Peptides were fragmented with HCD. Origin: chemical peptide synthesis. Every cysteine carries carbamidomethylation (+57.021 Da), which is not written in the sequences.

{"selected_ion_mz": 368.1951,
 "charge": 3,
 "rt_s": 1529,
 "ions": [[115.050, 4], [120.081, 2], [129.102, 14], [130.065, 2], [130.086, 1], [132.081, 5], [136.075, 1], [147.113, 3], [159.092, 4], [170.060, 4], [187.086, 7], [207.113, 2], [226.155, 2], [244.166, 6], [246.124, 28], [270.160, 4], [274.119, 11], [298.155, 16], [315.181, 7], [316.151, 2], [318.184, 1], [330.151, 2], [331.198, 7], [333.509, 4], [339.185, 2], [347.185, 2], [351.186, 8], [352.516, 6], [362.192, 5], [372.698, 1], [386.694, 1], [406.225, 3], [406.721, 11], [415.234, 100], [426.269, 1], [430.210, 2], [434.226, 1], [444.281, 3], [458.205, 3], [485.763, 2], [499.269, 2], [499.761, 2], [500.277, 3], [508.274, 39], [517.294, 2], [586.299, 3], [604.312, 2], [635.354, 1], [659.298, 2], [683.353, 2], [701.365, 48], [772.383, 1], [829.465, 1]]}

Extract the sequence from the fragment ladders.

At charge 3+, a precursor m/z of 368.1951 gives a neutral mass of 1101.563 Da.

y ladder as read from the C-terminus, with water plus a proton (19.018) as the base:
y1 147.113: +128.095 = K
y2 244.166: +97.053 = P
y3 331.198: +87.032 = S
y4 444.281: +113.083 = L/I
y5 604.312: +160.031 = C(+57.02)
y6 701.365: +97.053 = P
y7 829.465: +128.100 = K
Interval from the last y ion to the full peptide (MH+): 273.11 = possibly C(+57.02) + L/I, or S + W

b series read N-terminus first; origin at a proton (1.007):
b2 274.119: +273.112 = possibly C(+57.02) + L/I, or S + W
b4 499.269: +225.150 = possibly K + P
b5 659.298: +160.029 = C(+57.02)
b6 772.383: +113.085 = L/I
Subtracting water and the last b ion from MH+: 312.18 = residues left unassigned

From these steps alone: (273.112 Da)KPCLSPK. Each L may be isoleucine.

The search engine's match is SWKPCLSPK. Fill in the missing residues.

273.112 Da is SW, whose residues add up to 273.111.
The whole peptide comes to 1101.564 Da, against 1101.563 measured.

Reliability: 99%
Fragment annotation: 147.113: y1 | 244.166: y2 | 331.198: y3 | 444.281: y4 | 604.312: y5 | 701.365: y6 | 351.186: y6²⁺ | 829.465: y7 | 415.234: y7²⁺ | 508.274: y8²⁺ | 339.185: y8³⁺ | 274.119: b2 | 499.269: b4 | 659.298: b5 | 330.151: b5²⁺ | 772.383: b6 | 386.694: b6²⁺ | 430.210: b7²⁺ | 129.102: y1-H2O | 130.086: y1-NH3 | 226.155: y2-H2O | 426.269: y4-H2O | 586.299: y5-H2O | 683.353: y6-H2O | 406.225: y7-H2O²⁺ | 406.721: y7-NH3²⁺ | 499.761: y8-NH3²⁺ | 246.124: a2 | 362.192: parent-H2O³⁺ | 315.181: int. WK | 458.205: int. PCLS | 159.092: immonium W